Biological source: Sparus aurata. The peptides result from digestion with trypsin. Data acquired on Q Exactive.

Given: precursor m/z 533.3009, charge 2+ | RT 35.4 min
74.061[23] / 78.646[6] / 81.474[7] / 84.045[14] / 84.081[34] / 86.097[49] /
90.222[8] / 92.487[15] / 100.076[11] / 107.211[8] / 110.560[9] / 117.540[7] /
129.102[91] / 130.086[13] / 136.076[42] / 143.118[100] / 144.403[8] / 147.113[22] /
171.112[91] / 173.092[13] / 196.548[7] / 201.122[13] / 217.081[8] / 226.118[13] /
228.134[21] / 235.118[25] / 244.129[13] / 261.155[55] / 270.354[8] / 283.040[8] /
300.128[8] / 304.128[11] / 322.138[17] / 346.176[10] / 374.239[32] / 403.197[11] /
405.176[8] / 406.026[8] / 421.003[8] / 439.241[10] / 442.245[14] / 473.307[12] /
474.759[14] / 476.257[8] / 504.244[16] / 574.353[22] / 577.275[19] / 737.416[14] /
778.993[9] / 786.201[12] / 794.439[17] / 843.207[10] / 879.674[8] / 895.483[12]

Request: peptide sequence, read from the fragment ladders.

Precursor: m/z 533.3009; charge: 2+; neutral mass: 1064.587 Da.

Series: y; read from: C-terminus; start: water plus a proton (19.018):
y1 147.113: +128.095 = K
y2 261.155: +114.042 = N
y3 374.239: +113.084 = L/I
y4 473.307: +99.068 = V
y5 574.353: +101.046 = T
y6 737.416: +163.063 = Y
y7 794.439: +57.023 = G
y8 895.483: +101.044 = T
Gap from the last y ion to MH+: 170.11 = possibly A + V, or G + L/I (order not shown)

From these steps alone: <170.11>TGYTVLNK. Mass does not tell L from I, so L stands for either.

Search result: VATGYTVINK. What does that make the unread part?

170.11 = VA (calculated 170.106)
Peptide mass: 1064.587 Da (calculated).

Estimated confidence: almost certain, 99%
Marked peaks:
74.061	immonium T
84.081	immonium K-NH3
86.097	immonium L/I
129.102	y1-H2O
130.086	y1-NH3
136.076	immonium Y
143.118	a2
147.113	y1
171.112	b2
173.092	int. AT
201.122	int. TV
228.134	int. IN
244.129	y2-NH3
261.155	y2
304.128	int. TGY-H2O
322.138	int. TGY
374.239	y3
439.241	y8-H2O(2+)
473.307	y4
474.759	y9-H2O(2+)
574.353	y5
737.416	y6
794.439	y7
895.483	y8